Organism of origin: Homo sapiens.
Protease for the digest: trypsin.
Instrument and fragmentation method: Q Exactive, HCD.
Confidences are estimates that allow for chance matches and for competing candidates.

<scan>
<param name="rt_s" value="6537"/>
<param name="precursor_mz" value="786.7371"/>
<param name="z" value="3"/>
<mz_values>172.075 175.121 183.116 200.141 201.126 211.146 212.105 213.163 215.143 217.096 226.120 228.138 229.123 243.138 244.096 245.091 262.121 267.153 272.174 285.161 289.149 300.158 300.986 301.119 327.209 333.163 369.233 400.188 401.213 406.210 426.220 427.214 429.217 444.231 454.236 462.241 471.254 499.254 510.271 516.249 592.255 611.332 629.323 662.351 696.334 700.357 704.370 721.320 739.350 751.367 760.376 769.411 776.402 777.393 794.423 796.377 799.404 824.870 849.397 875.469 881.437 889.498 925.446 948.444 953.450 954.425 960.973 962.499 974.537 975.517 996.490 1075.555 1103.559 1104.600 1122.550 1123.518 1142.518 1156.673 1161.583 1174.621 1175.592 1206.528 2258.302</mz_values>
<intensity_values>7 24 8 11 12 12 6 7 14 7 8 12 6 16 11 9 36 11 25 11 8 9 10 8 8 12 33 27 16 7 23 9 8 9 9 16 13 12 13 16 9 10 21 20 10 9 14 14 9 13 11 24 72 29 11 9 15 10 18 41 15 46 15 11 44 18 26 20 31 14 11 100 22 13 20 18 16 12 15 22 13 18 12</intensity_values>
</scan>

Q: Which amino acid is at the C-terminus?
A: Residue: arginine (R).

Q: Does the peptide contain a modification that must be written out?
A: Yes: carbamidomethylation on C5 and carbamidomethylation on C8.

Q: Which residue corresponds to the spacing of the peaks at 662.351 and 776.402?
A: Subtraction gives 114.051, which matches the residue mass of asparagine (N) (114.043).

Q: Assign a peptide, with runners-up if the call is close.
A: {"NGLAC(cam)LAC(cam)GPQLEVVNSITGER": "near certain"}

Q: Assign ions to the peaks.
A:
172.075  b_2
175.121  y_1
267.153  b_3-H2O
285.161  b_3
444.231  y_4-H2O
462.241  y_4
629.323  b_6
662.351  y_6
700.357  b_7
776.402  y_7
875.469  y_8
974.537  y_9
1103.559  y_10
1122.550  y_21++
1142.518  b_11